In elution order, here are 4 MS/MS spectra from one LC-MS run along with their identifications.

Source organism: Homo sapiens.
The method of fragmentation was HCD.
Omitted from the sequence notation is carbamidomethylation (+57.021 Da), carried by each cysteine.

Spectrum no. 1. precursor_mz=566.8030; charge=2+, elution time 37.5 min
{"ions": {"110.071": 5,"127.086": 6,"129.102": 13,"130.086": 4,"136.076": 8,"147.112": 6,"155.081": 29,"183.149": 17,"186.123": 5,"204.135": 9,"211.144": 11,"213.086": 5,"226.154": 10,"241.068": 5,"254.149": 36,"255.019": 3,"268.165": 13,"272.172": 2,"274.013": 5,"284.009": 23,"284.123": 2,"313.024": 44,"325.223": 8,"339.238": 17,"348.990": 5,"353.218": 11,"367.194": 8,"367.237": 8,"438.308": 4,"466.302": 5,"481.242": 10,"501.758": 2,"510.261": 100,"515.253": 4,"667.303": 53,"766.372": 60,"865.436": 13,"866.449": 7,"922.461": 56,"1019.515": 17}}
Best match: LPGVVGENYGK (confidence 99%)
Bonds covered: 9 of 10 | Protein: Chondroitin sulfate N-acetylgalactosaminyltransferase 2 (CSGALNACT2, Q8N6G5) | Protein's organism: Homo sapiens
Labelled peaks: y1+ 147.11, y2+ 204.14, y3+ 367.19, y4+ 481.24, y6+ 667.30, y7+ 766.37, y8+ 865.44, y9+ 922.46, y10+ 1019.52, y10++ 510.26, b2+ 211.14, b3+ 268.17, b4+ 367.24, b5+ 466.30, y1-H2O+ 129.10, y1-NH3+ 130.09, y2-H2O+ 186.12, a2+ 183.15, a4+ 339.24, a5+ 438.31, internal PG-CO 127.09, internal PG 155.08, internal PGV 254.15, internal PGVV 353.22, imm(Y) 136.08

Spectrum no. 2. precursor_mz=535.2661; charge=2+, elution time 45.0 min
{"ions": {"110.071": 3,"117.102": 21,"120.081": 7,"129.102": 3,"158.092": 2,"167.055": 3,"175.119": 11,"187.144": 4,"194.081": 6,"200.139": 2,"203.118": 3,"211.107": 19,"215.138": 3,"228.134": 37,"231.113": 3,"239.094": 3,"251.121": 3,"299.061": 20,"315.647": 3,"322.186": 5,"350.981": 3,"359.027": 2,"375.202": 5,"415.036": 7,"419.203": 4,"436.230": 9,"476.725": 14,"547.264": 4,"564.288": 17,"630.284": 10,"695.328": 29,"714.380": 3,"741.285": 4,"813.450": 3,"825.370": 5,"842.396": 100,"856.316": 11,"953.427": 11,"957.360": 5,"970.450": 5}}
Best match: VQFMQNFR (confidence 99%)
Bonds covered: 7 of 7 | Protein: Chondroitin sulfate N-acetylgalactosaminyltransferase 2 (CSGALNACT2, Q8N6G5) | Protein's organism: Homo sapiens
Labelled peaks: y1+ 175.12, y2+ 322.19, y3+ 436.23, y4+ 564.29, y5+ 695.33, y6+ 842.40, y7+ 970.45, b2+ 228.13, b3+ 375.20, y1-NH3+ 158.09, y3-NH3+ 419.20, y4-NH3+ 547.26, y6-NH3+ 825.37, y7-NH3+ 953.43, b2-NH3+ 211.11, a2+ 200.14, imm(F) 120.08

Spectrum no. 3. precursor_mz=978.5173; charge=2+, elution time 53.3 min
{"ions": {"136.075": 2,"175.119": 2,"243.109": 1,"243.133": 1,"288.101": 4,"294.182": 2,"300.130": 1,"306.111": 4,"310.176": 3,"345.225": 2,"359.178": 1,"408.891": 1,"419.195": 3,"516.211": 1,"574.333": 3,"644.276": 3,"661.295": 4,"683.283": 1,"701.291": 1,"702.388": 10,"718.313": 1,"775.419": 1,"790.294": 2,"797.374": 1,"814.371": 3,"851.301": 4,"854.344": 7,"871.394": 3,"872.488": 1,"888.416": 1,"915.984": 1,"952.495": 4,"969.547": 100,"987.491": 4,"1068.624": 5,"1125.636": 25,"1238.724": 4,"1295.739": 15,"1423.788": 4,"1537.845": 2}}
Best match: SSMLNQGLGVPGIGATQGLR (confidence 99%)
Bonds covered: 13 of 19 | Protein: Zinc transporter 6 (SLC30A6, Q6NXT4) | Protein's organism: Homo sapiens
Labelled peaks: y1+ 175.12, y3+ 345.23, y5+ 574.33, y7+ 702.39, y9+ 872.49, y10+ 969.55, y11+ 1068.62, y12+ 1125.64, y13+ 1238.72, y14+ 1295.74, y15+ 1423.79, y16+ 1537.85, b3+ 306.11, b4+ 419.20, b6+ 661.30, b7+ 718.31, b9+ 888.42, b10+ 987.49, b3-H2O+ 288.10, b5-NH3+ 516.21, b6-NH3+ 644.28, b7-NH3+ 701.29, b8-NH3+ 814.37, b9-NH3+ 871.39, internal NQ 243.11, internal NQG 300.13

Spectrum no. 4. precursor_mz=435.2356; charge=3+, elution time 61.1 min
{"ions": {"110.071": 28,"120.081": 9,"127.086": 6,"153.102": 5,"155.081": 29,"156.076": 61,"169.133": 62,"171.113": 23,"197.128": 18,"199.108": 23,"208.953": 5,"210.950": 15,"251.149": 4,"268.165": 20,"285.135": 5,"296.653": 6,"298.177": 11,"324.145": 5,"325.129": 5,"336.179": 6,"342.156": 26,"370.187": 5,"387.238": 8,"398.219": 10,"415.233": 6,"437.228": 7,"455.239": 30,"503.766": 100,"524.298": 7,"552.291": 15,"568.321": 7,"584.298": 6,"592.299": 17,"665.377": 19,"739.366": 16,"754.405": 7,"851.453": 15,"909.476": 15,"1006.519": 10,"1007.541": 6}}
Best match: TPVPGLFHLWH (confidence 99%)
Bonds covered: 8 of 10 | Protein: Chondroitin sulfate N-acetylgalactosaminyltransferase 2 (CSGALNACT2, Q8N6G5) | Protein's organism: Homo sapiens
Labelled peaks: y1+ 156.08, y2+ 342.16, y3+ 455.24, y4+ 592.30, y4++ 296.65, y5+ 739.37, y5++ 370.19, y7+ 909.48, y8+ 1006.52, y8++ 503.77, y8+++ 336.18, b2+ 199.11, b3+ 298.18, y2-H2O+ 324.15, y3-H2O+ 437.23, a2+ 171.11, internal PG-CO 127.09, internal PG 155.08, internal PV-CO 169.13, internal PV 197.13, internal HL 251.15, internal PGL 268.17, internal FH 285.14, internal LFH 398.22, internal PGLF 415.23, internal PGLFH 552.29, internal FHLW 584.30, internal PGLFHL 665.38, imm(H) 110.07, imm(F) 120.08